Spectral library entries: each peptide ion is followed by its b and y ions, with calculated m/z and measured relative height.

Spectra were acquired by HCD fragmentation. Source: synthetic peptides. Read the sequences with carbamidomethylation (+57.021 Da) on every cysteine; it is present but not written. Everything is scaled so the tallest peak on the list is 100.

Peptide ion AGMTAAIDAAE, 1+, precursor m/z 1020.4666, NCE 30
148.060 / 5 <y1>
260.106 / 8 <b3>
361.154 / 24 <b4>
432.191 / 52 <b5>
503.228 / 100 <b6>
616.312 / 14 <b7>
731.339 / 19 <b8>
802.376 / 13 <b9>

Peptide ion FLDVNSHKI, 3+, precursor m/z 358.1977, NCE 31
132.102 / 24 <y1>
260.197 / 97 <y2>
261.160 / 17 <b2>
299.669 / 10 <y5^2>
349.203 / 31 <y6^2>
376.187 / 24 <b3>
397.256 / 66 <y3>
406.717 / 17 <y7^2>
484.288 / 45 <y4>
598.331 / 100 <y5>
697.399 / 45 <y6>
812.426 / 66 <y7>

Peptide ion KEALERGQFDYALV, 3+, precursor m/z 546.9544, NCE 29
118.086 / 27 <y1>
231.170 / 13 <y2>
530.283 / 2 <b9^2>
587.796 / 20 <b10^2>
655.841 / 5 <y11^2>
669.328 / 33 <b11^2>
691.359 / 13 <y12^2>
704.846 / 100 <b12^2>
761.388 / 24 <b13^2>

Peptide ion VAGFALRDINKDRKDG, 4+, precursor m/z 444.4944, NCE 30
171.113 / 15 <b2>
191.066 / 6 <y2>
228.134 / 2 <b3>
238.135 / 3 <y4^2>
240.133 / 2 <y6^3>
359.696 / 6 <y6^2>
416.717 / 6 <y7^2>
467.592 / 6 <y12^3>
473.259 / 19 <y8^2>
475.262 / 7 <y4>
516.615 / 24 <y13^3>
528.970 / 2 <b14^3>
529.293 / 2 <b10^2>
535.622 / 83 <y14^3>
559.301 / 100 <y15^3>
590.289 / 12 <y5>
665.365 / 17 <y11^2>
700.884 / 45 <y12^2>
718.384 / 7 <y6>
774.418 / 14 <y13^2>
802.929 / 20 <y14^2>
832.427 / 5 <y7>

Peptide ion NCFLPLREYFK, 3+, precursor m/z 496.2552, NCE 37
147.113 / 19 <y1>
275.081 / 8 <b2>
294.181 / 8 <y2>
371.698 / 1 <y5^2>
422.149 / 3 <b3>
428.240 / 4 <y6^2>
457.245 / 3 <y3>
476.766 / 100 <y7^2>
533.308 / 25 <y8^2>
586.287 / 2 <y4>
606.842 / 4 <y9^2>
742.388 / 4 <y5>
855.472 / 7 <y6>
952.525 / 40 <y7>
1065.609 / 3 <y8>

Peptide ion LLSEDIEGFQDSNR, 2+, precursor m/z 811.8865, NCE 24
175.119 / 5 <y1>
227.175 / 49 <b2>
289.162 / 6 <y2>
314.207 / 15 <b3>
376.194 / 17 <y3>
443.250 / 8 <b4>
491.221 / 24 <y4>
533.252 / 2 <y9^2>
558.277 / 37 <b5>
590.765 / 2 <y10^2>
619.279 / 35 <y5>
655.286 / 3 <y11^2>
671.361 / 15 <b6>
698.802 / 24 <y12^2>
755.344 / 8 <y13^2>
766.348 / 19 <y6>
800.404 / 13 <b7>
823.369 / 100 <y7>
857.425 / 3 <b8>
952.412 / 84 <y8>
1004.494 / 3 <b9>
1065.496 / 23 <y9>
1132.552 / 2 <b10>
1180.523 / 26 <y10>
1247.579 / 2 <b11>
1309.566 / 11 <y11>
1396.598 / 46 <y12>
1509.682 / 1 <y13>

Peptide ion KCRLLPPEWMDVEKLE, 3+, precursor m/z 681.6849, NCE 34
148.060 / 100 <y1>
261.145 / 46 <y2>
336.205 / 10 <b5^2>
384.731 / 54 <b6^2>
389.239 / 32 <y3>
433.257 / 31 <b7^2>
445.234 / 8 <b3>
497.779 / 41 <b8^2>
518.282 / 15 <y4>
558.318 / 17 <b4>
590.818 / 25 <b9^2>
617.350 / 17 <y5>
656.339 / 14 <b10^2>
671.402 / 95 <b5>
686.826 / 14 <y11^2>
713.852 / 31 <b11^2>
732.377 / 25 <y6>
763.386 / 12 <b12^2>
768.455 / 14 <b6>
827.908 / 14 <b13^2>
863.418 / 17 <y7>
994.550 / 41 <b8>
1049.497 / 12 <y8>
1180.630 / 8 <b9>

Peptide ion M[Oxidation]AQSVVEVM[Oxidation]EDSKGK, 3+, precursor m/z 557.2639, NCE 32
147.113 / 21 <y1>
204.134 / 30 <y2>
219.080 / 40 <b2>
332.229 / 9 <y3>
347.138 / 38 <b3>
405.687 / 28 <y7^2>
419.261 / 36 <y4>
434.170 / 9 <b4>
455.221 / 51 <y8^2>
519.742 / 26 <y9^2>
533.239 / 26 <b5>
534.288 / 28 <y5>
569.276 / 64 <y10^2>
618.811 / 23 <y11^2>
632.307 / 13 <b6>
662.327 / 68 <y12^2>
663.331 / 94 <y6>
726.356 / 23 <y13^2>
761.350 / 19 <b7>
761.875 / 28 <y14^2>
810.366 / 100 <y7>
909.435 / 51 <y8>
1038.477 / 43 <y9>
1137.546 / 21 <y10>
1323.646 / 9 <y12>

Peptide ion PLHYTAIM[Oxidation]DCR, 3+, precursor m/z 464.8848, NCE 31
175.119 / 9 <y1>
211.144 / 4 <b2>
299.110 / 7 <y4^2>
306.661 / 13 <b5^2>
335.150 / 100 <y2>
342.179 / 12 <b6^2>
348.203 / 17 <b3>
355.652 / 12 <y5^2>
398.721 / 1 <b7^2>
450.177 / 38 <y3>
511.266 / 10 <b4>
597.212 / 72 <y4>
612.314 / 10 <b5>
683.351 / 61 <b6>
710.296 / 11 <y5>
781.333 / 4 <y6>
796.435 / 10 <b7>
882.381 / 1 <y7>

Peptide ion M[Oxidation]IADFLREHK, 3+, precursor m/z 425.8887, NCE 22
147.113 / 5 <y1>
261.127 / 7 <b2>
284.172 / 4 <y2>
332.164 / 2 <b3>
341.703 / 1 <y5^2>
415.238 / 12 <y6^2>
447.191 / 2 <b4>
472.751 / 9 <y7^2>
496.747 / 3 <b8^2>
508.270 / 100 <y8^2>
564.812 / 17 <y9^2>

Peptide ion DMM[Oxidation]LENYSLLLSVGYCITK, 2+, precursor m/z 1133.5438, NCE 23
147.113 / 6 <y1>
248.160 / 8 <y2>
394.110 / 20 <b3>
507.194 / 6 <b4>
521.275 / 20 <y4>
636.237 / 17 <b5>
684.339 / 17 <y5>
741.360 / 64 <y6>
750.280 / 7 <b6>
840.428 / 26 <y7>
913.343 / 47 <b7>
927.460 / 100 <y8>
1000.375 / 7 <b8>
1010.510 / 12 <y17^2>
1040.544 / 63 <y9>
1113.459 / 13 <b9>
1153.629 / 47 <y10>
1226.543 / 30 <b10>
1266.713 / 16 <y11>
1339.627 / 37 <b11>
1353.745 / 40 <y12>
1516.808 / 7 <y13>
1630.851 / 5 <y14>

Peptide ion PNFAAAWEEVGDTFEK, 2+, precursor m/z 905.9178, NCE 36
147.113 / 7 <y1>
212.103 / 100 <b2>
276.155 / 12 <y2>
359.171 / 56 <b3>
423.224 / 13 <y3>
430.208 / 20 <b4>
501.246 / 11 <b5>
524.271 / 28 <y4>
572.283 / 7 <b6>
639.298 / 9 <y5>
696.320 / 34 <y6>
758.362 / 1 <b7>
795.388 / 16 <y7>
924.431 / 12 <y8>
1016.447 / 1 <b9>
1053.474 / 10 <y9>
1239.553 / 11 <y10>
1310.590 / 7 <y11>
1381.627 / 6 <y12>
1452.664 / 2 <y13>

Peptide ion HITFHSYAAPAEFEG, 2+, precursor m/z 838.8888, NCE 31
205.082 / 7 <y2>
251.150 / 21 <b2>
352.150 / 13 <y3>
352.198 / 4 <b3>
443.714 / 10 <b7^2>
479.233 / 30 <b8^2>
481.193 / 6 <y4>
499.266 / 5 <b4>
514.751 / 62 <b9^2>
563.277 / 23 <b10^2>
598.796 / 32 <b11^2>
636.325 / 19 <b5>
649.283 / 40 <y6>
663.317 / 43 <b12^2>
720.320 / 8 <y7>
723.357 / 14 <b6>
736.852 / 12 <b13^2>
801.373 / 4 <b14^2>
886.421 / 12 <b7>
957.458 / 41 <b8>
1028.495 / 100 <b9>
1196.585 / 10 <b11>
1325.627 / 24 <b12>
1472.696 / 4 <b13>

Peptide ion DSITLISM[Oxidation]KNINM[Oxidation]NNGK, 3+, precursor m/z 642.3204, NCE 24
203.066 / 12 <b2>
316.150 / 6 <b3>
417.198 / 19 <b4>
530.282 / 6 <b5>
641.798 / 50 <y11^2>
693.298 / 12 <y6>
698.340 / 75 <y12^2>
754.882 / 50 <y13^2>
805.405 / 100 <y14^2>
861.948 / 12 <y15^2>